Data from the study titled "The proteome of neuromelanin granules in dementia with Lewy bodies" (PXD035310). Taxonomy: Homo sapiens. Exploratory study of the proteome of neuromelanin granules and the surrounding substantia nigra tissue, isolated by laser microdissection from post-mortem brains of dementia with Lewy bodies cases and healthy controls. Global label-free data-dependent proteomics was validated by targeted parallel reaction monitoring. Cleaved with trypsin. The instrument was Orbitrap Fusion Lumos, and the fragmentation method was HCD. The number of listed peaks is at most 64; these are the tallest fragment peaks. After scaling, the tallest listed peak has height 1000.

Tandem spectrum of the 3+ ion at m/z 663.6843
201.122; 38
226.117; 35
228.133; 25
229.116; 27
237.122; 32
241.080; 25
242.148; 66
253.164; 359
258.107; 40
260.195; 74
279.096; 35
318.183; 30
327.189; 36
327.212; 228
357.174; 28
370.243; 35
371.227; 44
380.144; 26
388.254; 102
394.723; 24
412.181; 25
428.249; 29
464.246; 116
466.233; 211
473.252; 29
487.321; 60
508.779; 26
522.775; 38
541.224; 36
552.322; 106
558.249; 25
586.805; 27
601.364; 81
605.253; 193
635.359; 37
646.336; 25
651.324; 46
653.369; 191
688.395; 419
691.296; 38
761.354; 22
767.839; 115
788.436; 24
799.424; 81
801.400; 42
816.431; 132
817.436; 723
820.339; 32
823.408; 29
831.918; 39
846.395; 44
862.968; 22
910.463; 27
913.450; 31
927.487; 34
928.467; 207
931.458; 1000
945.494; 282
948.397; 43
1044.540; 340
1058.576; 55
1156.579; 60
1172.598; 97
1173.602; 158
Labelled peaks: 260.20 [y2] | 388.25 [y3] | 487.32 [y4] | 601.36 [y5] | 688.40 [y6] | 817.44 [y7] | 945.49 [y8] | 473.25 [y8^2] | 1058.58 [y9] | 1173.60 [y10] | 831.92 [y14^2] | 327.21 [b2] | 552.32 [b4] | 653.37 [b5] | 327.19 [b5^2] | 816.43 [b6] | 931.46 [b7] | 466.23 [b7^2] | 1044.54 [b8] | 522.78 [b8^2] | 1172.60 [b9] | 586.81 [b9^2] | 651.32 [b10^2] | 801.40 [b13^2] | 370.24 [y3-18] | 371.23 [y3-17] | 799.42 [y7-18] | 927.49 [y8-18] | 928.47 [y8-17] | 464.25 [y8-18^2] | 1156.58 [y10-17] | 823.41 [y14-17^2] | 635.36 [b5-18] | 318.18 [b5-18^2] | 913.45 [b7-18] | 788.44 [a6] | 201.12 [DL-28 internal] | 226.12 [PQ internal] | 228.13 [VQ internal] | 229.12 [DL internal] | 242.15 [LQ internal] | 258.11 [QE internal] | 279.10 [YD internal] | 357.17 [DLQ internal] | 380.14 [TYD internal] | 605.25 [PQTYD internal]
Leading candidate: (+57.02)-LRPQTYDLQESNVQLK
Probability correct: 60%
Other contenders: something else, 40%